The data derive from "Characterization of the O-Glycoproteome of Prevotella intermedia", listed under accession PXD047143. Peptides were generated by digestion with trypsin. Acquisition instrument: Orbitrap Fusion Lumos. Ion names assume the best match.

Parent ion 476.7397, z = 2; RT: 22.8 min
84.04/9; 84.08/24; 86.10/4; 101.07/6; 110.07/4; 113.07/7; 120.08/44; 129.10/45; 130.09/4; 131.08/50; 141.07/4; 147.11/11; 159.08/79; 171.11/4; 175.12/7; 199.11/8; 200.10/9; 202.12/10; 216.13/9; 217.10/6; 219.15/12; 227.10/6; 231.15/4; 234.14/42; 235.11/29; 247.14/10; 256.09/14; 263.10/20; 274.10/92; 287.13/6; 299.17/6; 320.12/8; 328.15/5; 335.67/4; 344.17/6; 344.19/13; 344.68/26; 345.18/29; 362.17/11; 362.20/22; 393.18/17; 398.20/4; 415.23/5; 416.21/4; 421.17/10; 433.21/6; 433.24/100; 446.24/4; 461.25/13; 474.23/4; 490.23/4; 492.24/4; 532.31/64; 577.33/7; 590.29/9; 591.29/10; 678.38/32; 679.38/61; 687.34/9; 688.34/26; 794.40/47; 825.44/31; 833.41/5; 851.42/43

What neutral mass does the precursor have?
951.465 Da; that is (m/z − 1.00728) times 2.

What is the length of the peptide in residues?
9 residues.

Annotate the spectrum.
147.11	y1 +K
234.14	y2 +S
362.20	y3 +Q
433.24	y4 +A
532.31	y5 +V
679.38	y6 +F
794.40	y7 +D
851.42	y8 +G
159.08	b2 +TG
274.10	b3 +D
421.17	b4 +F
129.10	y1-H2O
130.09	y1-NH3
216.13	y2-H2O
344.19	y3-H2O
345.18	y3-NH3
415.23	y4-H2O
416.21	y4-NH3
833.41	y8-H2O
141.07	b2-H2O
256.09	b3-H2O
131.08	a2
393.18	a4
171.11	VA internal
200.10	AQ internal
219.15	FV-CO internal
235.11	DF-CO internal
247.14	FV internal
263.10	DF internal
287.13	AQS internal
299.17	VAQ internal
320.12	GDF internal
362.17	DFV internal
433.21	DFVA internal
446.24	FVAQ internal
84.04	immonium Q-NH3
84.08	immonium K-NH3
101.07	immonium Q
120.08	immonium F

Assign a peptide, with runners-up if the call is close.
TGDFVAQSK
Probability: 0.99

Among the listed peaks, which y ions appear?
y1, y2, y3, y4, y5, y6, y7 and y8.

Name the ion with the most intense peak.
m/z 433.24 represents y4, namely the last 4 residues (AQSK), charge 1+.